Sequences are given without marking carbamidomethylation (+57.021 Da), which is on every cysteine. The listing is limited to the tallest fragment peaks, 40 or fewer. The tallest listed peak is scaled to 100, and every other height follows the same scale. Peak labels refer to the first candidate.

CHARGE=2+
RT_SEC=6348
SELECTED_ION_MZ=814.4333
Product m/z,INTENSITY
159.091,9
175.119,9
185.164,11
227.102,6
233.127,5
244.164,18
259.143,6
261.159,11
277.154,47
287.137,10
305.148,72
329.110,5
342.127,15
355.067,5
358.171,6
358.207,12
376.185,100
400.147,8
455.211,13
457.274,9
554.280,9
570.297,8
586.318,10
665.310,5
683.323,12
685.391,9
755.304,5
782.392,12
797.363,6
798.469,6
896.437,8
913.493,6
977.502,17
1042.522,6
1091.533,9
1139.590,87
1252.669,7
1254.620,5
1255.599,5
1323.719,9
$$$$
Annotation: 376.185 is b3, 1139.590 is y10, 305.148 is b2, 277.154 is a2, 244.164 is y2, 342.127 is PED internal, 455.211 is LPED internal, 683.323 is PEDLVE internal, 358.207 is y3, 287.137 is b2-H2O, 586.318 is b5, 1323.719 is y12, 457.274 is y4, 685.391 is y6, 554.280 is PEDLV internal, 570.297 is y10++, 1252.669 is y11, 913.493 is y8, 227.102 is PE internal, 358.171 is b3-H2O, 798.469 is y7
Candidate: [Acetyl]-VYALPEDLVEVNPK
Certainty: very high, 99%
PTMs: acetylation on the N-terminus
Elemental formula: C75H118N16O24
Mass error: +1.0 ppm
Share of listed intensity explained: 76%
Backbone bonds with an ion: 10 of 13
Species: Homo sapiens
Measured neutral mass: 1626.852 Da

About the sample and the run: Organism(s): Homo sapiens. Enzyme: trypsin. Fragmentation: HCD.